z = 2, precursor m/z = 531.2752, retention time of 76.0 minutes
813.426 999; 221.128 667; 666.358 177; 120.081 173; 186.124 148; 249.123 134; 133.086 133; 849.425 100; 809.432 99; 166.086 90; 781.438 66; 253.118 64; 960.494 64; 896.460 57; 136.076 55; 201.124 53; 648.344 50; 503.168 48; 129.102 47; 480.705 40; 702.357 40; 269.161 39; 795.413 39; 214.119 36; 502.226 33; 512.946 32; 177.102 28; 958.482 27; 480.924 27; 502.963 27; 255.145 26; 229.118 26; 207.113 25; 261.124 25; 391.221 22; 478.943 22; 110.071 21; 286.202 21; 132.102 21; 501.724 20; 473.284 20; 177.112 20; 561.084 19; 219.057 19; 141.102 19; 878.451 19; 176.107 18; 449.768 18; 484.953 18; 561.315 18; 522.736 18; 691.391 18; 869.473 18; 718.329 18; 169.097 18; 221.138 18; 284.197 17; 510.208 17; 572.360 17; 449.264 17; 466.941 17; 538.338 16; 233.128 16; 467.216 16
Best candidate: TFFSRGLSF [0.99]
Modifications: none | Elemental formula: C51H72N12O13 | Calculated monoisotopic mass: 1060.5342 Da | Explained intensity: 65% | Cleavages seen: 5 of 8 | Protein's organism: Homo sapiens | Neutral mass: 1060.536 Da | Order taken from the database: S4-L7
Peak annotations:
166.086,y1
253.118,y2
666.358,y6
813.426,y7
960.494,y8
249.123,b2
809.432,b7
896.460,b8
561.315,y5-H2O
648.344,y6-H2O
795.413,y7-H2O
878.451,b8-H2O
221.128,a2
781.438,a7
201.124,internal LS
120.081,imm F

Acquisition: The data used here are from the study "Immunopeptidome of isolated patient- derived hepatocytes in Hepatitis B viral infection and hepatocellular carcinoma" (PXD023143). Sample: Homo sapiens. Conditions of this sample: extract: HLA-I bound peptides (immunoprecipitation). Keep in mind that nobody digested this sample with a protease before measuring it. MS/MS on Orbitrap Fusion Lumos, fragmentation by HCD.